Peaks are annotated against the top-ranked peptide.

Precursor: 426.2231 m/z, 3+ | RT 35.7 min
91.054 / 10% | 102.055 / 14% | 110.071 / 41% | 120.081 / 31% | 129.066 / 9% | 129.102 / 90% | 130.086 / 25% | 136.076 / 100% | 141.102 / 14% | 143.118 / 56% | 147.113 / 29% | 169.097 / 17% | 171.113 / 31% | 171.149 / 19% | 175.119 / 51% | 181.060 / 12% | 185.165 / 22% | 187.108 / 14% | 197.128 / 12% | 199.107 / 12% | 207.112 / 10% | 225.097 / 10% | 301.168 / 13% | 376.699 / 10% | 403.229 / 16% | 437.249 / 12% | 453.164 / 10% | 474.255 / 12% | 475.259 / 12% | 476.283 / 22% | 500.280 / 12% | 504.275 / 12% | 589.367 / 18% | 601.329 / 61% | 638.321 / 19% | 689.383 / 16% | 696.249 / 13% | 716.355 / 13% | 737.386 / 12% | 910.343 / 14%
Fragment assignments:
y1: 175.119
y3: 403.229
y4: 504.275
y5: 601.329
y5 2+: 301.168
y6: 716.355
b2: 199.107
a2: 171.113
imm(Y): 136.076
What it could be:
1. TPAYKDPTIDR [almost certain]
Mods: none; Theoretical neutral mass: 1275.6459 Da; Mass error: +1.2 ppm; Share of listed intensity explained: 33%; Bond coverage: 6 of 10; From protein: NFKB1 (MEDL_41382, A0A8S3TAK2); Organism: Mytilus edulis; Residues whose order the peaks leave open: T1-P2, A3-K5, I9-D10

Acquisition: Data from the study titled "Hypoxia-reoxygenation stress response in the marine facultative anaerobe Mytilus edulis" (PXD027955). The sample was obtained from Mytilus edulis. Sample conditions: material: digestive gland mitochondria; extract: phosphoprotein enrichment; treatment: normoxic control. Proteolysis was carried out with trypsin. The spectra were recorded on Q Exactive.